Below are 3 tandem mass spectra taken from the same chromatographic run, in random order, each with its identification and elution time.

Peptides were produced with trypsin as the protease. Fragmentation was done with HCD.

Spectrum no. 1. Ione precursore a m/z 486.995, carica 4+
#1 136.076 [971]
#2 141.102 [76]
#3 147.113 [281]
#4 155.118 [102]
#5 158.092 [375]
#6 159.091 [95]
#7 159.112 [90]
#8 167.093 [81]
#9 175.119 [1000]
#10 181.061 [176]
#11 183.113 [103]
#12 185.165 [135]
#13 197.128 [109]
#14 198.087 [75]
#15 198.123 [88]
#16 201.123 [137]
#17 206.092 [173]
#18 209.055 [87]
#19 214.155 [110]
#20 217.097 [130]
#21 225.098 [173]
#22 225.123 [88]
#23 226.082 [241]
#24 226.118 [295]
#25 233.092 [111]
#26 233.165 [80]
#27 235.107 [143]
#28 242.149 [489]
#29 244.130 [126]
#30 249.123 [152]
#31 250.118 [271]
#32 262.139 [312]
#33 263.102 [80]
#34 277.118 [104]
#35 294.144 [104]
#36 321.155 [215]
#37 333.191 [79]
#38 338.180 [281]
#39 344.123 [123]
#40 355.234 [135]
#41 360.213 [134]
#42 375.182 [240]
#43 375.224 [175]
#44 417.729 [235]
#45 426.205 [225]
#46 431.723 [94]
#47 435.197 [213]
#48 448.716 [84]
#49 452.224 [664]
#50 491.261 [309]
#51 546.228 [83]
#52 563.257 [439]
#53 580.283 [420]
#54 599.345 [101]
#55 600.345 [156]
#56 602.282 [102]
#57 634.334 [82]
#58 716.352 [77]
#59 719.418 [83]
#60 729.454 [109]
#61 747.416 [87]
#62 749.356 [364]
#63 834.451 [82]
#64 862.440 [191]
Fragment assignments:
y1: 175.12
y2: 338.18
y3: 452.22
y4: 580.28
b2: 263.10
b5: 634.33
b6: 749.36
b6²⁺: 375.18
b7: 862.44
b7²⁺: 431.72
y1-NH3: 158.09
y2-NH3: 321.16
y3-NH3: 435.20
y4-NH3: 563.26
a2: 235.11
a7: 834.45
internal-LQ-CO: 214.16
internal-LQ: 242.15
internal-DK: 244.13
internal-FE-CO: 249.12
internal-FE: 277.12
immonium Y: 136.08
First choice: FDKRSDLFENLQNYR (confident, 99%)
RT (min): 41.6

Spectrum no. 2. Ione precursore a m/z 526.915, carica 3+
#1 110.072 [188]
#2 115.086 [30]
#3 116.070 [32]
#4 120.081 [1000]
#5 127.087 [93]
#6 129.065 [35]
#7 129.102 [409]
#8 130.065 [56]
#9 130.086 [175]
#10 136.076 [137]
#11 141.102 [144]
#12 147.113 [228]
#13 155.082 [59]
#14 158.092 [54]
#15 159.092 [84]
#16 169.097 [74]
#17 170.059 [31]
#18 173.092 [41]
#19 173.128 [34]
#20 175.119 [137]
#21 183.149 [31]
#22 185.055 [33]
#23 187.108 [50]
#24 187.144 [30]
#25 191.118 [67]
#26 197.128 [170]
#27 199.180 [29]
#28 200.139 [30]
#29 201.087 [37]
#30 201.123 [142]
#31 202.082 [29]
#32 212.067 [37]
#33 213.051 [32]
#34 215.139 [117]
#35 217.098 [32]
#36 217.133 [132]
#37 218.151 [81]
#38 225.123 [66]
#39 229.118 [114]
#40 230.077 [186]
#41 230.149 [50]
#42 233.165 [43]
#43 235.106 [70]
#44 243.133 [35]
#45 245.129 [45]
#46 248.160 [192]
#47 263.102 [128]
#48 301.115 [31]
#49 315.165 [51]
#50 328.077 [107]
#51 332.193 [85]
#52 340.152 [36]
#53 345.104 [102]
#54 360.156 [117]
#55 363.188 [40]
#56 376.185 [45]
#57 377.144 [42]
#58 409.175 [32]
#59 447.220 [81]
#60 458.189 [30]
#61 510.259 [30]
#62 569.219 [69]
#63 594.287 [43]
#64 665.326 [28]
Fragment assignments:
y1: 147.11
y2: 218.15
y3: 332.19
y4: 447.22
y5: 594.29
y6: 665.33
b2: 243.13
y1-H2O: 129.10
y1-NH3: 130.09
y2-H2O: 200.14
y2-NH3: 201.12
y3-NH3: 315.17
b2-H2O: 225.12
b3-H2O: 340.15
b5-H2O: 569.22
a2: 215.14
internal-DNA: 301.12
internal-DND: 345.10
internal-FDN: 377.14
internal-LDND: 458.19
immonium F: 120.08
First choice: ELDNDVVEAFDNAK (confident, 99%)
RT (min): 50.6

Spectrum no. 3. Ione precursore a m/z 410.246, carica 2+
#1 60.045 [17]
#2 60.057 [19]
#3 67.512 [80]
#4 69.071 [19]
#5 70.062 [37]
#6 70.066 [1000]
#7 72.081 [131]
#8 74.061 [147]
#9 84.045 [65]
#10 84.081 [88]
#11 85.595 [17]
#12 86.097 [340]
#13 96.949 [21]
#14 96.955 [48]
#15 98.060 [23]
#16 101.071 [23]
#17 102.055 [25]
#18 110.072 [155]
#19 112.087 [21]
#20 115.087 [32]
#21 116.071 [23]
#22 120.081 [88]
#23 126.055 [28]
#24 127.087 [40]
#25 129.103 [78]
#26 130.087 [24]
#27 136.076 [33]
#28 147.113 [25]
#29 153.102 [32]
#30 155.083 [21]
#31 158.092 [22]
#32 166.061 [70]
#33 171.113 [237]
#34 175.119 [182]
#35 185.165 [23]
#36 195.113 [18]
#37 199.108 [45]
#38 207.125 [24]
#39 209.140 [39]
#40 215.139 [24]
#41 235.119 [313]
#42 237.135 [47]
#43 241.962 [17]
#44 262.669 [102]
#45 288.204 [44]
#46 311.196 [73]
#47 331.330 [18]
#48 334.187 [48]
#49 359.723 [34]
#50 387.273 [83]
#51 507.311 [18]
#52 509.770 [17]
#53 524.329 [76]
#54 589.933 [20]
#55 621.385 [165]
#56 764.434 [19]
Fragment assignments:
y1: 175.12
y2: 288.20
y3: 387.27
y4: 524.33
y4²⁺: 262.67
y5: 621.39
y5²⁺: 311.20
y6²⁺: 359.72
b2: 199.11
y1-NH3: 158.09
a1: 74.06
a2: 171.11
internal-PP: 195.11
internal-PH-CO: 207.13
internal-HV-CO: 209.14
internal-PH: 235.12
internal-HV: 237.14
internal-PHV: 334.19
immonium P: 70.07
immonium V: 72.08
immonium L/I: 86.10
immonium H: 110.07
immonium R-NH3: 112.09
First choice: TPPHVIR (confident, 98%)
RT (min): 20.8